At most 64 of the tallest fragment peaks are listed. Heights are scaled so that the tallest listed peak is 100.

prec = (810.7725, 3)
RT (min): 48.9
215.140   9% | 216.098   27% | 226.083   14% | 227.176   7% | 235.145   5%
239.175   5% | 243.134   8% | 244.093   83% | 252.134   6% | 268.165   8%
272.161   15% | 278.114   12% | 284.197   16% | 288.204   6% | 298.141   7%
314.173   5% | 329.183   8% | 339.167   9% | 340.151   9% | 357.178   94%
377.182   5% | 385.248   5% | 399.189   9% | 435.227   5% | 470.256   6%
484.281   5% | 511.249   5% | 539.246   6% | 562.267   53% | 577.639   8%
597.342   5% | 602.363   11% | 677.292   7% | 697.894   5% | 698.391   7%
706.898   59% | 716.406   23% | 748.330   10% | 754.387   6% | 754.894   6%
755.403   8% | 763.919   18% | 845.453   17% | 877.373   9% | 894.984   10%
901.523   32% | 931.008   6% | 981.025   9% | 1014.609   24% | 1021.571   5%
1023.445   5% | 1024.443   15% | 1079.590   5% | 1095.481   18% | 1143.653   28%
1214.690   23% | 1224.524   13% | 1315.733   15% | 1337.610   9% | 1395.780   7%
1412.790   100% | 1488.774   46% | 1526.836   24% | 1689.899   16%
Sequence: NELITAVYNPTAEIK(cam)NSQVLR
Match confidence: 90%
Modified residues: carbamidomethylation on K15 | Calculated monoisotopic mass: 2429.2914 Da | Error: +1.7 ppm | Share of listed intensity explained: 72% | Backbone bonds with an ion: 15 of 20 | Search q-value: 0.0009 | Source protein: Apolipophorin isoform X1 (LOC113521068, A0A6J1X726) | Residues: 195-215 | Organism: Galleria mellonella | Measured neutral mass: 2429.296 Da | Residues the ladder does not order: N1-E2, T5-A6, S17-V19, L20-R21
Peaks accounted for:
| m/z | ion |
|---|---|
| 288.20 | y2 |
| 602.36 | y5 |
| 716.41 | y6 |
| 901.52 | y7 |
| 1014.61 | y8 |
| 1143.65 | y9 |
| 1214.69 | y10 |
| 1315.73 | y11 |
| 1412.79 | y12 |
| 706.90 | y12^2 |
| 1526.84 | y13 |
| 763.92 | y13^2 |
| 1689.90 | y14 |
| 845.45 | y14^2 |
| 894.98 | y15^2 |
| 981.03 | y17^2 |
| 244.09 | b2 |
| 357.18 | b3 |
| 698.39 | y6-H2O |
| 697.89 | y12-H2O^2 |
| 755.40 | y13-NH3^2 |
| 226.08 | b2-H2O |
| 339.17 | b3-H2O |
| 340.15 | b3-NH3 |
| 216.10 | a2 |
| 329.18 | a3 |
| 215.14 | int. IT |
| 227.18 | int. LI |
| 243.13 | int. EL |
| 272.16 | int. TAV |
| 278.11 | int. YN |
| 314.17 | int. AEI |
| 377.18 | int. VYN |
| 385.25 | int. ITAV |
| 399.19 | int. PTAE |
| 435.23 | int. TAVY |

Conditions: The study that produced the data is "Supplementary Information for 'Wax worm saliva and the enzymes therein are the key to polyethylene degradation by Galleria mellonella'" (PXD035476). Sample from Galleria mellonella. The study asks whether wax worm (Galleria mellonella larva) saliva and its enzymes oxidize and depolymerize polyethylene. Saliva proteins were profiled by shotgun proteomics, and fractions from size exclusion and ion exchange chromatography were analysed to narrow down candidate oxidases. Enzymatic digestion was performed using trypsin. For these measurements the instrument was Q Exactive HF.